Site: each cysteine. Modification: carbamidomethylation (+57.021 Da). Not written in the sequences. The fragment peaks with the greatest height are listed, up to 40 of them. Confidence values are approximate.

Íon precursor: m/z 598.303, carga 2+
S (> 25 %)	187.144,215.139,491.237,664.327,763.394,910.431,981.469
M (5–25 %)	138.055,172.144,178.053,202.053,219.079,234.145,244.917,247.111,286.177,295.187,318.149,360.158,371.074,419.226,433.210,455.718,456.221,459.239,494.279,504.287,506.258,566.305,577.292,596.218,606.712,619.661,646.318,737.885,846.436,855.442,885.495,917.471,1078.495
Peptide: TLAM[Oxidation]VSASGQSK [0.99]
Elemental formula: C48H86N14O19S; Calculated monoisotopic mass: 1194.5914 Da; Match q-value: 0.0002; From protein: Acetylornithine aminotransferase (argD, A0A916P5C2); Species: Dehalococcoides mccartyi; Observed mass: 1194.591 Da; Order taken from the database: T1-L2, G9-Q10, S11-K12
Explained peaks: y2 (234.15), y4 (419.23), y5 (506.26), y6 (577.29), y7 (664.33), y8 (763.39), y9 (910.43), y9++ (455.72), y10 (981.47), y10++ (491.24), b2 (215.14), b3 (286.18), b4 (433.21), y7-H2O (646.32), y9-CH4SO (846.44), y10-CH4SO (917.47), y10-CH4SO++ (459.24), a2 (187.14), prec-CH4SO++ (566.31), AM[Oxidation] internal (219.08), M[Oxidation]V internal (247.11), AM[Oxidation]V internal (318.15), y9++ isotope (456.22)

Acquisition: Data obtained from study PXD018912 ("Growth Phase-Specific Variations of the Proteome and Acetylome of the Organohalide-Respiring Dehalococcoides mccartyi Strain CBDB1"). Source organism: Dehalococcoides mccartyi CBDB1. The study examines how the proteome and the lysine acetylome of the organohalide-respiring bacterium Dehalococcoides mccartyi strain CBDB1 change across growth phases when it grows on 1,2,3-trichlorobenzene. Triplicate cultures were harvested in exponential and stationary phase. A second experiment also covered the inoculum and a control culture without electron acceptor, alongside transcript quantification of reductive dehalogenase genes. Sample details: strain: CBDB1; material: cells; medium: carbonate-buffered synthetic medium with acetate, hydrogen and 1,2,3-trichlorobenzene. For digestion, trypsin was used.